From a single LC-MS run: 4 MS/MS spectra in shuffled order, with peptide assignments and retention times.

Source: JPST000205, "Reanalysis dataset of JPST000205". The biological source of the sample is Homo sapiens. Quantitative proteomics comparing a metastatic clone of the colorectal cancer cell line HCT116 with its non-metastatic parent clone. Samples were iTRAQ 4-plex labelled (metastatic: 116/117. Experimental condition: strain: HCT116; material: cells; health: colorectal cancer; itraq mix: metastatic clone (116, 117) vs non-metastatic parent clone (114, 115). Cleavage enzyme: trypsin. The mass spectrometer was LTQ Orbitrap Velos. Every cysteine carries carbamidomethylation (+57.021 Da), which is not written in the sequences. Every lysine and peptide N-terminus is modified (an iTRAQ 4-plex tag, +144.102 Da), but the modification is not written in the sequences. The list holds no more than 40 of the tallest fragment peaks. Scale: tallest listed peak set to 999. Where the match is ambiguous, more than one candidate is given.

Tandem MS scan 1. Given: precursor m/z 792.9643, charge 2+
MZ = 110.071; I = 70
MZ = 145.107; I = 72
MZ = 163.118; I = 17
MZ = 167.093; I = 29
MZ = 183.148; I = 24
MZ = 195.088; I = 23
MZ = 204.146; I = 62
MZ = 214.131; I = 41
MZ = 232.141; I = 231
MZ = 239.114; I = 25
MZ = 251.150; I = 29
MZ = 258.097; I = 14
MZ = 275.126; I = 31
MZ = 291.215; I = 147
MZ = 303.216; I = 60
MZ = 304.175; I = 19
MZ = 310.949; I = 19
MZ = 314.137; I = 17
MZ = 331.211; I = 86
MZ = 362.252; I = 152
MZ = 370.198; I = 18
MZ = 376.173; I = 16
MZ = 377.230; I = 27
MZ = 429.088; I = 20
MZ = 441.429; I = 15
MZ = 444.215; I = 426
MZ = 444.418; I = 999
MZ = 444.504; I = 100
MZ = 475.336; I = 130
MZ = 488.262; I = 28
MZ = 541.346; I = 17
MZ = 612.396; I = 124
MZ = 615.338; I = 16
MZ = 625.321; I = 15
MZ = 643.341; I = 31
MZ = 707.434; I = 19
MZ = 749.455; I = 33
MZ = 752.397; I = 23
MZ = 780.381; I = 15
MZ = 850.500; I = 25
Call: SVPLGHTHHLAK 0.99
Peak annotations:
| m/z | ion |
|---|---|
| 110.071 | imm. H |
| 145.107 | whole tag |
| 204.146 | a1 |
| 232.141 | b1 |
| 291.215 | y1 |
| 303.216 | a2 |
| 331.211 | b2 |
| 362.252 | y2 |
| 376.173 | internal-HTH |
| 475.336 | y3 |
| 541.346 | b4 |
| 612.396 | y4 |
| 643.341 | internal-PLGHTH |
| 749.455 | y5 |
| 850.500 | y6 |
Eluted at 16.9 min

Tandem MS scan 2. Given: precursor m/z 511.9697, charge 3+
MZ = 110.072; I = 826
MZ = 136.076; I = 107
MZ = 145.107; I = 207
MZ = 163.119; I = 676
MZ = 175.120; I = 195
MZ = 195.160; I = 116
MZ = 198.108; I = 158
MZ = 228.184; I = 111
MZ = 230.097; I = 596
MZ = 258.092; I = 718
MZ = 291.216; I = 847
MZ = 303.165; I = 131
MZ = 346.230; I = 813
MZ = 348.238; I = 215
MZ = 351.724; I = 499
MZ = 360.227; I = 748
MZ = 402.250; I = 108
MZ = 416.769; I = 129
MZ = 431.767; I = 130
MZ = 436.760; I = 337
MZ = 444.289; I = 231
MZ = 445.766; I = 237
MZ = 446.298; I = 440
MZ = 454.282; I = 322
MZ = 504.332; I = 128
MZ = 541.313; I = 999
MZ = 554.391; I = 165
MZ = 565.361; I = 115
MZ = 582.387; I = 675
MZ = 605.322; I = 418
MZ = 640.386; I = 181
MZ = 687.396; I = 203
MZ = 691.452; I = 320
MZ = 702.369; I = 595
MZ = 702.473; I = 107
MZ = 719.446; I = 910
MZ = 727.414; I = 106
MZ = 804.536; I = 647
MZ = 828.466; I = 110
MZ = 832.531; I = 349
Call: RPIAHLPCPGK 0.99
Peak annotations:
| m/z | ion |
|---|---|
| 110.072 | imm. H |
| 145.107 | whole tag |
| 230.097 | internal-PC-CO |
| 258.092 | internal-PC |
| 291.216 | y1 |
| 303.165 | y4++ |
| 348.238 | y2 |
| 360.227 | b5++ |
| 416.769 | b6++ |
| 554.391 | a4 |
| 565.361 | b4-NH3 |
| 582.387 | b4 |
| 605.322 | y4 |
| 691.452 | a5 |
| 702.369 | y5 |
| 719.446 | b5 |
| 804.536 | a6 |
| 832.531 | b6 |
Eluted at 28.1 min

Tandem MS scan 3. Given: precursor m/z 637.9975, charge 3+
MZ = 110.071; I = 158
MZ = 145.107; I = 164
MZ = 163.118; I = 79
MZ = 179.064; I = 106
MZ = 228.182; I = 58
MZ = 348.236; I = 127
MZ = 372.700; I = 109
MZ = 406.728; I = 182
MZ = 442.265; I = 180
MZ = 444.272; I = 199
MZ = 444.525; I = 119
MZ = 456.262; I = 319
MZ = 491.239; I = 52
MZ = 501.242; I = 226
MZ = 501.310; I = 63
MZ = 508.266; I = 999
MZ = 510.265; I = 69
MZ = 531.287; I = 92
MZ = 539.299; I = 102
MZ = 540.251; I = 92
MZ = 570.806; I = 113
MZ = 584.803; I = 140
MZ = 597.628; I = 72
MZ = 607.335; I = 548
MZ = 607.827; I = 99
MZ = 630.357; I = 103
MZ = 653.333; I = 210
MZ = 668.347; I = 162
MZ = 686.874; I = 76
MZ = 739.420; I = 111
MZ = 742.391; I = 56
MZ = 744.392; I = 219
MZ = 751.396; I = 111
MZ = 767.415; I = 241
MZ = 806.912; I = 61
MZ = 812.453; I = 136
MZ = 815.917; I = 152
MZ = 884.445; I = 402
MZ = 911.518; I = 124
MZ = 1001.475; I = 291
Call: HEEKVPCHVCGK 0.99
Peak annotations:
| m/z | ion |
|---|---|
| 110.071 | imm. H |
| 145.107 | whole tag |
| 348.236 | y2 |
| 372.700 | y5++ |
| 406.728 | b4++ |
| 456.262 | b5++ |
| 491.239 | y3-NH3 |
| 501.242 | y7++ |
| 501.310 | internal-EKV |
| 508.266 | y3 |
| 531.287 | internal-EEK |
| 540.251 | b3 |
| 584.803 | b7++ |
| 607.335 | y4 |
| 630.357 | internal-EEKV |
| 653.333 | b8++ |
| 686.874 | y9++ |
| 742.391 | y10-H2O++ |
| 744.392 | y5 |
| 751.396 | y10++ |
| 806.912 | y11-H2O++ |
| 812.453 | b4 |
| 815.917 | y11++ |
| 911.518 | b5 |
| 1001.475 | y7 |
Eluted at 11.5 min

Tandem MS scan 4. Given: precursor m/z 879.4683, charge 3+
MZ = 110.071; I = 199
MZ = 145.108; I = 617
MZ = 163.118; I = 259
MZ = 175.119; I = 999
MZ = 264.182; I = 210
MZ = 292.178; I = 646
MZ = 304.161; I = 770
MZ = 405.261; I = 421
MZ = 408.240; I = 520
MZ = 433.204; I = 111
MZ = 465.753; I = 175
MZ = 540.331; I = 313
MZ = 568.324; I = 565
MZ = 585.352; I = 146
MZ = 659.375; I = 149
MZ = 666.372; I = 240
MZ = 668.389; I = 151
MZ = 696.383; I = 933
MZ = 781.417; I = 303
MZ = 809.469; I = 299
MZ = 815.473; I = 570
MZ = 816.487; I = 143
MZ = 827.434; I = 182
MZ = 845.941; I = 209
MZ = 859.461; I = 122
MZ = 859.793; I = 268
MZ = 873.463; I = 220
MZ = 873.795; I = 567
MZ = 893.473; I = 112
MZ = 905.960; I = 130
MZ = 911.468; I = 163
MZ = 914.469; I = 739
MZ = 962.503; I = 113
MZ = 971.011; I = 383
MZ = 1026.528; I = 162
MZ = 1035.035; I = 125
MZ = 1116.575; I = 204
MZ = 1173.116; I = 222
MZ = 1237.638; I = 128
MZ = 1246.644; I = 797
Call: FLYQLHETEKEDLIREER 0.99
Peak annotations:
| m/z | ion |
|---|---|
| 110.071 | imm. H |
| 145.108 | whole tag |
| 175.119 | y1 |
| 264.182 | a1 |
| 292.178 | b1 |
| 304.161 | y2 |
| 405.261 | b2 |
| 408.240 | y6++ |
| 433.204 | y3 |
| 465.753 | y7++ |
| 540.331 | a3 |
| 568.324 | b3 |
| 666.372 | y9++ |
| 668.389 | a4 |
| 696.383 | b4 |
| 781.417 | y11++ |
| 809.469 | b5 |
| 815.473 | y6 |
| 816.487 | y6 M+1 |
| 845.941 | y12++ |
| 873.463 | p-H2O+++ |
| 873.795 | p-NH3+++ |
| 905.960 | y13-NH3++ |
| 911.468 | b12++ |
| 914.469 | y13++ |
| 962.503 | y14-NH3++ |
| 971.011 | y14++ |
| 1026.528 | y15-NH3++ |
| 1035.035 | y15++ |
| 1116.575 | y16++ |
| 1173.116 | y17++ |
Eluted at 70.2 min